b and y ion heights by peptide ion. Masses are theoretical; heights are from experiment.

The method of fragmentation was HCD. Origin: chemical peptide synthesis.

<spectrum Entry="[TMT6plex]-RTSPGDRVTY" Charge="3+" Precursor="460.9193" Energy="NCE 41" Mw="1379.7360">
<mz_array>182.081 193.639 244.163 283.129 287.679 364.716 382.197 404.203 422.230 487.319 500.280 538.298 574.351 653.325 710.347 728.425 807.400 843.452 894.432 995.479</mz_array>
<intensity_array>27 14 6 12 7 11 1 5 100 2 4 20 1 6 30 2 25 12 6 4</intensity_array>
<assignment>"y1" "b1^2" "b2^2" "y2" "b3^2" "b5^2" "y3" "y7^2" "b6^2" "b2" "b7^2" "y4" "b3" "y5" "y6" "b5" "y7" "b6" "y8" "y9"</assignment>
</spectrum>

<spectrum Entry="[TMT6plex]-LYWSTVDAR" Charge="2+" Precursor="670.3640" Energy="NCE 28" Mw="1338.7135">
<mz_array>175.119 246.156 343.254 506.318 648.331 692.397 779.429 834.410 880.477 997.474 1094.572</mz_array>
<intensity_array>5 100 10 5 3 2 1 1 1 2 15</intensity_array>
<assignment>"y1" "y2" "b1" "b2" "y6" "b3" "b4" "y7" "b5" "y8" "b7"</assignment>
</spectrum>

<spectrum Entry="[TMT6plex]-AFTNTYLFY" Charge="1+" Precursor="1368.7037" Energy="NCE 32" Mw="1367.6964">
<mz_array>301.207 329.150 448.276 549.323 663.366 764.414 927.477 1040.561 1187.630</mz_array>
<intensity_array>22 2 28 23 41 72 100 77 25</intensity_array>
<assignment>"b1" "y2" "b2" "b3" "b4" "b5" "b6" "b7" "b8"</assignment>
</spectrum>

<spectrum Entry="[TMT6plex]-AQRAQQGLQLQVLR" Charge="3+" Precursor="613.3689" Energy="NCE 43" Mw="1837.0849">
<mz_array>175.119 288.203 293.187 301.207 314.711 328.706 378.740 387.271 392.735 429.266 456.764 485.275 515.330 527.822 541.817 585.367 591.851 605.846 628.414 656.404 662.388 705.420 726.418 756.473 769.450 775.952 784.463 832.494 869.557 926.578 969.543 1054.637 1082.627 1182.695 1210.685 1253.732 1323.769</mz_array>
<intensity_array>100 17 14 24 4 3 8 14 6 21 8 37 16 26 41 2 23 92 17 5 19 2 19 16 2 2 3 4 5 17 3 11 4 4 3 5 1</intensity_array>
<assignment>"y1" "y2" "b3^2" "b1" "y5^2" "b4^2" "y6^2" "y3" "b5^2" "b2" "b6^2" "b7^2" "y4" "y9^2" "b8^2" "b3" "y10^2" "b9^2" "y5" "b4" "b10^2" "y12^2" "b11^2" "y6" "y13^2" "b12^2" "b5" "b13^2" "y7" "y8" "b7" "y9" "b8" "y10" "b9" "y11" "b10"</assignment>
</spectrum>

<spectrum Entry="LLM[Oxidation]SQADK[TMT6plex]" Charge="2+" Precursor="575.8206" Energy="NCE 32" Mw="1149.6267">
<mz_array>227.175 374.211 376.276 461.243 462.737 491.303 519.279 562.340 690.398 777.430 924.466</mz_array>
<intensity_array>26 22 51 4 22 57 9 96 30 100 19</intensity_array>
<assignment>"b2" "b3" "y1" "b4" "y6^2" "y2" "y7^2" "y3" "y4" "y5" "y6"</assignment>
</spectrum>